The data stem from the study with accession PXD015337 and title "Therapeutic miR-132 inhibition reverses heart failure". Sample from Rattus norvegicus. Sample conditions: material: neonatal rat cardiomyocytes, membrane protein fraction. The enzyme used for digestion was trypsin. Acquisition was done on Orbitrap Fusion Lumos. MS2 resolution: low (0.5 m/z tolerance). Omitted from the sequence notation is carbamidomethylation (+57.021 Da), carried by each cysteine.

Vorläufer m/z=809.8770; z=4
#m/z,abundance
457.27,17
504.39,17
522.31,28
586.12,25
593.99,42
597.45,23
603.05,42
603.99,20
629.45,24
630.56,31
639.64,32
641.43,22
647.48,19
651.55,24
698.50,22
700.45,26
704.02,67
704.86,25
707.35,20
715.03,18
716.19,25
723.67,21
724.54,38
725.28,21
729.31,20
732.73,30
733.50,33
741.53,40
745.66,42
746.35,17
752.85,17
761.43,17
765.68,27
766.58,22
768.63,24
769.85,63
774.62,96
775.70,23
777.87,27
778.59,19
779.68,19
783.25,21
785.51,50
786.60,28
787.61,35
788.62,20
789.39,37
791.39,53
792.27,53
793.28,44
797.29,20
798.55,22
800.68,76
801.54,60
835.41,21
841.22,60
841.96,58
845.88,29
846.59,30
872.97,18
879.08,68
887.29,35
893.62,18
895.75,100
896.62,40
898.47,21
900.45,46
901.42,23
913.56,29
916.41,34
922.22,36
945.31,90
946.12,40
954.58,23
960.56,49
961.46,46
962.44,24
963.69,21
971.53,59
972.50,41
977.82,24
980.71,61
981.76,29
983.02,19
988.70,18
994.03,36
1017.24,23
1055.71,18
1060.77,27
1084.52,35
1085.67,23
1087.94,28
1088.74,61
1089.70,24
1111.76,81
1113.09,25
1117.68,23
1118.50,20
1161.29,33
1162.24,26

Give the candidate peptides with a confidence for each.
CPTDELSLSNCAVVNEKDYQSGQHVMVR
Chance of being right: 99%
Other possibilities: -

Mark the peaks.
504.39 (y4) | 641.43 (y5) | 913.56 (y8) | 845.88 (y14^2+) | 945.31 (y16^2+) | 980.71 (y17^2+) | 1060.77 (y18^2+) | 1161.29 (y20^2+) | 994.03 (y26^3+) | 716.19 (b6) | 916.41 (b8) | 1017.24 (b18^2+) | 895.75 (y15^2+ or b16^2+) | 1117.68 (y19^2+ or b10)

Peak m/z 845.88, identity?
The ion observed at m/z 845.88 is y14^2+. It represents the last 14 residues (NEKDYQSGQHVMVR), charge 2+.

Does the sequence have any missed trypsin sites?
Yes, 1: after K17.

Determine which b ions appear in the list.
b6, b8 and b18.

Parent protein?
Vesicle-fusing ATPase (Nsf, Q9QUL6), residues 11 to 38.